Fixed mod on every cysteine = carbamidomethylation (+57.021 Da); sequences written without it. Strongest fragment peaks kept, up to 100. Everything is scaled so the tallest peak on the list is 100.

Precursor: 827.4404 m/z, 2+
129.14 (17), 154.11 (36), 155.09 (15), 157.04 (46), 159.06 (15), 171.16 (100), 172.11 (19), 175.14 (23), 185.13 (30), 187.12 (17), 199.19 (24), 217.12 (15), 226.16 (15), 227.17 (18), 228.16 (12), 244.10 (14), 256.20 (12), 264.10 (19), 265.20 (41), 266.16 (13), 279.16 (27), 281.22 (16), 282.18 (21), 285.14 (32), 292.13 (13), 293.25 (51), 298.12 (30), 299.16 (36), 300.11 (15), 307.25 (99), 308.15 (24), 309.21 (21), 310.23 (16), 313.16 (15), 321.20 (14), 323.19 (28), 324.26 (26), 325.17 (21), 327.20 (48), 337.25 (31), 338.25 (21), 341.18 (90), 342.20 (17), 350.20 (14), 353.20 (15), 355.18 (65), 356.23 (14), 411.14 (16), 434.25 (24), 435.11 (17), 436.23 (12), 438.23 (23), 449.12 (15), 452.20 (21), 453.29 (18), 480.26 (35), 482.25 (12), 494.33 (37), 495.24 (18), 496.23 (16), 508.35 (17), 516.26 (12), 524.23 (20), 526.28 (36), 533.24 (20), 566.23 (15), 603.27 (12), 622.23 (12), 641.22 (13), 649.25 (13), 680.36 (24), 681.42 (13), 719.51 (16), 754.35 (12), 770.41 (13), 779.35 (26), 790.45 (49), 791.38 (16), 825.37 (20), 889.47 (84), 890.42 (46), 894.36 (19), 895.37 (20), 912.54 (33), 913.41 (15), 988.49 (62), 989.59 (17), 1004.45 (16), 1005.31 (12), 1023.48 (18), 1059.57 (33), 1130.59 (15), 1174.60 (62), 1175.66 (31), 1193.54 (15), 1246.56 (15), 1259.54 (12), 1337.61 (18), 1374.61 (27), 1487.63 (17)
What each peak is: [(175.14, "y1 +R"), (719.51, "y6"), (790.45, "y7 +A"), (889.47, "y8 +V"), (988.49, "y9 +V"), (1174.60, "y10 +W"), (1337.61, "y11 +Y"), (480.26, "b5"), (157.04, "y1-H2O"), (327.20, "y3-H2O"), (299.16, "b4-H2O"), (452.20, "a5"), (791.38, "y7 13C"), (890.42, "y8 13C"), (989.59, "y9 13C"), (1175.66, "y10 13C")]
Leading candidate: ASGTYWVVANLFGLR
ID confidence: highly likely
Modified residues: none
Theoretical neutral mass: 1652.8675 Da
Explained intensity: 24%
Bonds covered: 7 of 14
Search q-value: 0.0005
From protein: UPF0754 membrane protein Tery_3973 (Tery_3973, Q10XM6)
Protein positions: 204-218
Organism: Trichodesmium erythraeum
Order not shown by the fragments: A1-T4, N10-L14

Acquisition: The biological material was derived from Trichodesmium erythraeum IMS101. Conditions of this sample: strain: IMS101. Peptides were produced with trypsin as the protease. What were the spectra measured on? Orbitrap Fusion. Fragments were measured at unit resolution, so match them within 0.5 m/z.